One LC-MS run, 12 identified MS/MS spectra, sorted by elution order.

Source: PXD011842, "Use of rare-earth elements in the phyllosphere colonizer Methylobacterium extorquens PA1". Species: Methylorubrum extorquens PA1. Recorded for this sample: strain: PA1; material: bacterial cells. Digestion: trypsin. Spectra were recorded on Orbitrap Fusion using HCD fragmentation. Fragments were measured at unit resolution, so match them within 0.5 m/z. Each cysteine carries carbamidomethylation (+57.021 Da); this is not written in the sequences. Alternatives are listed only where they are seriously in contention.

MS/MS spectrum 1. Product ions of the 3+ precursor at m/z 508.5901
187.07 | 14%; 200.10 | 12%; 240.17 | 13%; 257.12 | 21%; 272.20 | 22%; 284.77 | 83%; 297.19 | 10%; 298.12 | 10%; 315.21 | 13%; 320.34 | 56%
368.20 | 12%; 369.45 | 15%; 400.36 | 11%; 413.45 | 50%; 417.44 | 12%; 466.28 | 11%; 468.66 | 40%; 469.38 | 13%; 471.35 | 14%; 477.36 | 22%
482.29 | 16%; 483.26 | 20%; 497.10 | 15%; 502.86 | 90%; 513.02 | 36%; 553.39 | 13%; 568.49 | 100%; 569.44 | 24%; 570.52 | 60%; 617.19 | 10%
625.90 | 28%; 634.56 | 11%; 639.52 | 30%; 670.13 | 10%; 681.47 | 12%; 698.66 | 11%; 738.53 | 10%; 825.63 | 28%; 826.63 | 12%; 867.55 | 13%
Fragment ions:
272.20 y2+
400.36 y3+
471.35 y4+
568.49 y5+
284.77 y5++
639.52 y6+
320.34 y6++
825.63 y8+
413.45 y8++
477.36 y9++
513.02 y10++
570.52 y11++
634.56 y12++
670.13 y13++
698.66 y14++
466.28 y14+++
240.17 b3-NH3+
368.20 b4-NH3+
482.29 b5-H2O+
483.26 b5-NH3+
553.39 b6-H2O+
257.12 b3+ or y7+++
502.86 parent-H2O+++
569.44 y5+ 13C
826.63 y8+ 13C
Proposed peptide: QGAQDAQGEAPAKPR [very high]
Modifications: none | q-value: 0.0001 | Protein: UPF0262 protein BK022_14910 (BK022_14910, A0A1S1P2X8) | Protein's organism: Methylorubrum extorquens | Measured neutral mass: 1522.748 Da

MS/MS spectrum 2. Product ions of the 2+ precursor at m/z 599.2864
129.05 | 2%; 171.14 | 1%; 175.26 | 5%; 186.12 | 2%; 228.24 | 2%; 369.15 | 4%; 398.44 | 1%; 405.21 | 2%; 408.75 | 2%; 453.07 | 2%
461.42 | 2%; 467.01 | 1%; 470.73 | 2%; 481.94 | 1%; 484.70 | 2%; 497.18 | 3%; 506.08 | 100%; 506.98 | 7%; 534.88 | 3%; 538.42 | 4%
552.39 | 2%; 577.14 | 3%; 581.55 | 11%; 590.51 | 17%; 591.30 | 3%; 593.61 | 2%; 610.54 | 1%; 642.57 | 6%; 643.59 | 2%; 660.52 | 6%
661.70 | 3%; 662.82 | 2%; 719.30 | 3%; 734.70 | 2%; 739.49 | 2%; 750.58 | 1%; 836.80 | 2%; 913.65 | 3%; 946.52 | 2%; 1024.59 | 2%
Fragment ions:
175.26 y1+
538.42 y4+
913.65 y7+
660.52 b5+
642.57 b5-H2O+
590.51 parent-H2O++
643.59 b5-H2O+ 13C
661.70 b5+ 13C
Proposed peptide: QRYPDAYER [very high]
Modifications: none | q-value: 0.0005 | Protein: Glucose-6-phosphate 1-dehydrogenase (zwf, A0AAX3WGV1) | Protein's organism: Methylorubrum extorquens | Measured neutral mass: 1196.558 Da

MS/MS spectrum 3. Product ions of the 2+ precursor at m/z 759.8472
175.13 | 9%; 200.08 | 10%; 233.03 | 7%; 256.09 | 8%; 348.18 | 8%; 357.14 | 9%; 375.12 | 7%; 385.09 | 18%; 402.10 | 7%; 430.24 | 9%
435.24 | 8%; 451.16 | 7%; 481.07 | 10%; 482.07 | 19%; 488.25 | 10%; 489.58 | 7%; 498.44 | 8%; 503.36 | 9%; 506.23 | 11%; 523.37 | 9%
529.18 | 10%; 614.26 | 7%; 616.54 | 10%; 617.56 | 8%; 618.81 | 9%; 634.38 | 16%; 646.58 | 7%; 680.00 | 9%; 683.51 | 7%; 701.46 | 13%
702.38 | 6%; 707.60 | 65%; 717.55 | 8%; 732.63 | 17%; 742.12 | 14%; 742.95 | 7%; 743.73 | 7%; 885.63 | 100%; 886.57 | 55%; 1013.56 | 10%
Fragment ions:
175.13 y1+
503.36 y4+
701.46 y6+
885.63 y8+
1013.56 y9+
233.03 b2+
348.18 b3+
435.24 b4+
506.23 b5+
634.38 b6+
683.51 y6-H2O+
498.44 y9-H2O++
488.25 b5-H2O+
702.38 y6+ 13C
886.57 y8+ 13C
Proposed peptide: MTDSAQPSPTAQER [very high]
Modifications: none | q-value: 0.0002 | Protein: Leucine--tRNA ligase (leuS, A0A2N9AUK5) | Protein's organism: Methylorubrum extorquens | Measured neutral mass: 1517.680 Da

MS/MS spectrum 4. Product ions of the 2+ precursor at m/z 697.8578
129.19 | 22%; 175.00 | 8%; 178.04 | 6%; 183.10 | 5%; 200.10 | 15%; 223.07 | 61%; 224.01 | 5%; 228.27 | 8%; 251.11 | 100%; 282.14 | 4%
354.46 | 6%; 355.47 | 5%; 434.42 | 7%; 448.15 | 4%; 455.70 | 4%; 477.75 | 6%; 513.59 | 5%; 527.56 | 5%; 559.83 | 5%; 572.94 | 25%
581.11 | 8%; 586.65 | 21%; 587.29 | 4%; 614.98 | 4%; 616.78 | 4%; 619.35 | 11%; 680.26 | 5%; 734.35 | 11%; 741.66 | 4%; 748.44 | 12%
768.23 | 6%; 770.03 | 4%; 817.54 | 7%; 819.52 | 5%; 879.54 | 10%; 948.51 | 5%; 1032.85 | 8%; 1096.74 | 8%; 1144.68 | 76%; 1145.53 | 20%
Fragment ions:
175.00 y1+
619.35 y5+
748.44 y6+
1144.68 y10+
572.94 y10++
251.11 b2+
223.07 a2+
1145.53 y10+ 13C
Proposed peptide: HLPLADEPSPYR [high]
Modifications: none | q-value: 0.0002 | Measured neutral mass: 1393.701 Da

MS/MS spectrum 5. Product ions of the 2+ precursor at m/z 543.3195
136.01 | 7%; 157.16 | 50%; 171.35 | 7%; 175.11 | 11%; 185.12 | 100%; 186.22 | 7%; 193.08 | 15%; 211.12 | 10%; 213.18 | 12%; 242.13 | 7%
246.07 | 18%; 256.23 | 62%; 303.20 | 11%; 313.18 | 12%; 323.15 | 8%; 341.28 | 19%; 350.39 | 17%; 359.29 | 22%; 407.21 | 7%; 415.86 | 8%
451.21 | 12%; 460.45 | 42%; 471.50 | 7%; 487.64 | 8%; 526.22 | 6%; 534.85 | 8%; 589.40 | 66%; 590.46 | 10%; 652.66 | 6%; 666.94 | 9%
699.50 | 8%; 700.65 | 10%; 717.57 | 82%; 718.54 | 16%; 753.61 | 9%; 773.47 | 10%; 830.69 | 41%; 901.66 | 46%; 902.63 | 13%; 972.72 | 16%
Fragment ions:
175.11 y1+
246.07 y2+
359.29 y3+
460.45 y4+
589.40 y5+
717.57 y6+
830.69 y7+
415.86 y7++
901.66 y8+
451.21 y8++
972.72 y9+
185.12 b2+
256.23 b3+
350.39 y6-H2O++
157.16 a2+
341.28 a4+ or y3-H2O+
699.50 y6-H2O+ or a7+
590.46 y5+ 13C
718.54 y6+ 13C
902.63 y8+ 13C
Proposed peptide: LAALQETIAR [very high]
Modifications: none | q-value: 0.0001 | Measured neutral mass: 1084.624 Da

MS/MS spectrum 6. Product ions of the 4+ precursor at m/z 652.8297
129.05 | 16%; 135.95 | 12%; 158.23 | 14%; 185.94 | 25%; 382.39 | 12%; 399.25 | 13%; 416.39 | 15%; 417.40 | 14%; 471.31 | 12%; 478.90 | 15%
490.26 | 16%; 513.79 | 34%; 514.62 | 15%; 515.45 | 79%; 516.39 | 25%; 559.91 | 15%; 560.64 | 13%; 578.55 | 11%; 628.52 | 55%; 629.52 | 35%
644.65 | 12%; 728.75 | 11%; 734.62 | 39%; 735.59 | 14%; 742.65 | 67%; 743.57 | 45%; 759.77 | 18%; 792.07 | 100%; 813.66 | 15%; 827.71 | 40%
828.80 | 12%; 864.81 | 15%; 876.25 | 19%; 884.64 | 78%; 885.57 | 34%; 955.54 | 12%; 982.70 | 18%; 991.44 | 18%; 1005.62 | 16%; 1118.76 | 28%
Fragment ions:
417.40 y4+
1005.62 y9+
1118.76 y10+
559.91 y10++
734.62 y13++
490.26 y13+++
792.07 y14++
827.71 y15++
884.64 y16++
991.44 y19++
416.39 b4+
515.45 b5+
628.52 b6+
742.65 b8+
955.54 b10+
513.79 b11++
813.66 a9+
158.23 y1-NH3+ or b3++
399.25 b4-NH3+ or y4-H2O+
516.39 b5+ 13C
Proposed peptide: ARSTVIGGVNADYSVLTDKDEAGNR [very high]
Modifications: none | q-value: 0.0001 | Protein: CoA ester lyase (mclA, P71503) | Protein's organism: Methylorubrum extorquens | Measured neutral mass: 2607.290 Da

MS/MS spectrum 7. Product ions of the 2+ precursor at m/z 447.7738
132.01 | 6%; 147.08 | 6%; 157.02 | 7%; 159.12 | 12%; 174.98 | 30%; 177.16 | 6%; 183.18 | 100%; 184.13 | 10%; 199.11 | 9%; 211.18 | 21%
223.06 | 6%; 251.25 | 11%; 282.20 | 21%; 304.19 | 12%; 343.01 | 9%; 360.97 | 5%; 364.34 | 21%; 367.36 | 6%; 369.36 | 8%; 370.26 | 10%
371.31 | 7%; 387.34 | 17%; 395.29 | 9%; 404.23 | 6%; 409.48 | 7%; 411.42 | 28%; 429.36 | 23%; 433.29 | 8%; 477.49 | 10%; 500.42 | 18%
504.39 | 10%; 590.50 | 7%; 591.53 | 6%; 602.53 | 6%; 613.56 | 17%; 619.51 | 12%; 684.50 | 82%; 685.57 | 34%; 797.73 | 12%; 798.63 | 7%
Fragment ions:
174.98 y1+
387.34 y3+
500.42 y4+
613.56 y5+
684.50 y6+
343.01 y6++
797.73 y7+
211.18 b2+
282.20 b3+
395.29 b4+
369.36 y3-H2O+
370.26 y3-NH3+
183.18 a2+
367.36 a4+
685.57 y6+ 13C
798.63 y7+ 13C
Proposed peptide: PIALLPDR [very high]
Modifications: none | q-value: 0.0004 | Measured neutral mass: 893.533 Da

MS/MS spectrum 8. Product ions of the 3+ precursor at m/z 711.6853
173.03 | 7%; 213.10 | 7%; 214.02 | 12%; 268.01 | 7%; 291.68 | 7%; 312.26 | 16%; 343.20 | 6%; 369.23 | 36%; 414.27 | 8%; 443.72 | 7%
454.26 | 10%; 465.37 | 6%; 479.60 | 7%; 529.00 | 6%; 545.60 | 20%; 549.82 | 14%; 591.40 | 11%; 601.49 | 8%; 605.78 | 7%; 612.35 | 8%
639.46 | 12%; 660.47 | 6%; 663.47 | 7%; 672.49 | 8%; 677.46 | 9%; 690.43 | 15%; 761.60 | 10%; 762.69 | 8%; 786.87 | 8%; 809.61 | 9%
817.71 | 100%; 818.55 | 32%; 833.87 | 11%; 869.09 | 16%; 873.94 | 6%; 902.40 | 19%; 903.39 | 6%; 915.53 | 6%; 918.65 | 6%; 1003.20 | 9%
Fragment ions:
672.49 y5+
612.35 y10++
817.71 y14++
873.94 y15++
902.40 y16++
809.61 b8+
312.26 b3-H2O+
369.23 b4-H2O+
786.87 b15-H2O++
545.60 y14+++ or y9-H2O++
Proposed peptide: ESLGLPVLTDVHEAEHCAR [high]
Modifications: only the fixed ones | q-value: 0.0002 | Protein: 2-dehydro-3-deoxyphosphooctonate aldolase (kdsA, A0A2N9AR32) | Protein's organism: Methylorubrum extorquens | Measured neutral mass: 2132.034 Da

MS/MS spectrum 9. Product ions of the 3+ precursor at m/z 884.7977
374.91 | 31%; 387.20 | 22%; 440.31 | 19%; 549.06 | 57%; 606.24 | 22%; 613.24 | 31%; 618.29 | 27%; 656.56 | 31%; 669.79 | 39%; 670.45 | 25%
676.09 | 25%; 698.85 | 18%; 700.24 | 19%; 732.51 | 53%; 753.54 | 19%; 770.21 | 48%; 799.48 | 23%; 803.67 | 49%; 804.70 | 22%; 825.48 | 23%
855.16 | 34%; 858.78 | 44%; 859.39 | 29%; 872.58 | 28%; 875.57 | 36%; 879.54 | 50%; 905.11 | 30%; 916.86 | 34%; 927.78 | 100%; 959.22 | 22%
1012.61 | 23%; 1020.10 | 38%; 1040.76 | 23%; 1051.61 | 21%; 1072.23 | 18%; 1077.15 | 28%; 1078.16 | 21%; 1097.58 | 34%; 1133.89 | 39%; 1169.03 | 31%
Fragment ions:
732.51 y7+
803.67 y8+
927.78 y19++
656.56 y20+++
1077.15 y22++
1133.89 y23++
387.20 b3+
799.48 b7+
825.48 b16++
804.70 y8+ 13C
Proposed peptide: EKELDAIPSRGPDAAVTVAGTVGGWR [high]
Modifications: none | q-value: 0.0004 | Measured neutral mass: 2651.371 Da

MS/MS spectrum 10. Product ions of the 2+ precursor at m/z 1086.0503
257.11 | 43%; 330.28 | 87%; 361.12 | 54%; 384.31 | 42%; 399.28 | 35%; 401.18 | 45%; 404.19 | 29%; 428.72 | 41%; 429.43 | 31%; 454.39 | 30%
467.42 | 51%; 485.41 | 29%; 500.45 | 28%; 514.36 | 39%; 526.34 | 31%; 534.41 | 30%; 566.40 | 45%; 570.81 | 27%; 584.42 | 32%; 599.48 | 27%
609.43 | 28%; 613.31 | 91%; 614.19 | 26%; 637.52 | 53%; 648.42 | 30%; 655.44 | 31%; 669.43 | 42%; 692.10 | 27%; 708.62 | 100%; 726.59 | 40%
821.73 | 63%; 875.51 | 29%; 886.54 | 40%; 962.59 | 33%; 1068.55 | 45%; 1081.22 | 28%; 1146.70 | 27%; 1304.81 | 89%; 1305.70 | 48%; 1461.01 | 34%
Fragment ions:
361.12 y3+
648.42 y6+
875.51 y8+
962.59 y9+
1146.70 y11+
609.43 y12++
330.28 b3+
429.43 b4+
613.31 b6+
514.36 a5+
614.19 b6+ 13C
Proposed peptide: VDDVIAVQGGALASNLDTAGER [high]
Modifications: none | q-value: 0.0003 | Measured neutral mass: 2170.086 Da

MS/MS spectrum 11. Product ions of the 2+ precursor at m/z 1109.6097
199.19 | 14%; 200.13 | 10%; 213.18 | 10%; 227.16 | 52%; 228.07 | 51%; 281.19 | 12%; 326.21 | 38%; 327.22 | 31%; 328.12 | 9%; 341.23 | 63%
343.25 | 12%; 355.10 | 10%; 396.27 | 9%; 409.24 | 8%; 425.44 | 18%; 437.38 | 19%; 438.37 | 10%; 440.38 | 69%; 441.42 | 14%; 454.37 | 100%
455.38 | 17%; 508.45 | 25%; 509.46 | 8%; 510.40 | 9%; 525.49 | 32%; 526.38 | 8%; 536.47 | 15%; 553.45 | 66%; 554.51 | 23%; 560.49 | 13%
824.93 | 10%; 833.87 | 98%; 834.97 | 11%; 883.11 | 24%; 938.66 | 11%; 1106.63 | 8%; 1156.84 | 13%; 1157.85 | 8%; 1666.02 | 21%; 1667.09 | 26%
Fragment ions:
560.49 y5+
1156.84 y10+
1666.02 y15+
833.87 y15++
883.11 y16++
227.16 b2+
326.21 b3+
454.37 b4+
553.45 b5+
437.38 b4-NH3+
536.47 b5-NH3+
199.19 a2+
525.49 a5+
455.38 b4+ 13C
554.51 b5+ 13C
1157.85 y10+ 13C
1667.09 y15+ 13C
Proposed peptide: ILVQVPGLQNPQELEDQLGK [high]
Modifications: none | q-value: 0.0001 | Protein: Protein translocase subunit SecD (secD, A0A1S1P3C0) | Protein's organism: Methylorubrum extorquens | Measured neutral mass: 2217.205 Da

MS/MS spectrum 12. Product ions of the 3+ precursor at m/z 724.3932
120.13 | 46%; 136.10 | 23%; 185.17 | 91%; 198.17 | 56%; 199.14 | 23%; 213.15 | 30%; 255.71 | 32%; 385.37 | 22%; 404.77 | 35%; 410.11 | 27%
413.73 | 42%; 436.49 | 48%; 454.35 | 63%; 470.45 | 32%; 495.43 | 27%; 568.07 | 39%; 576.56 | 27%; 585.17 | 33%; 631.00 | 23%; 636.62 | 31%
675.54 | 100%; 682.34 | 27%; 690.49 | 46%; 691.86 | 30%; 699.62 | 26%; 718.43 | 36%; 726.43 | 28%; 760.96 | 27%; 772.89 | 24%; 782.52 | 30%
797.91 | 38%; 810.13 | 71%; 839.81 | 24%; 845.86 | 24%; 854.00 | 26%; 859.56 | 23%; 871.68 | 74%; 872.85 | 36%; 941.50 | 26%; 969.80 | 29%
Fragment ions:
675.54 y6+
871.68 y8+
436.49 y8++
810.13 y15++
413.73 b8++
699.62 b13++
690.49 b13-H2O++
718.43 parent-H2O+++
120.13 imm. F
872.85 y8+ 13C
Proposed peptide: RAPDLTATVFDLPVVCALGR [high]
Modifications: only the fixed ones | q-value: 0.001 | Measured neutral mass: 2170.158 Da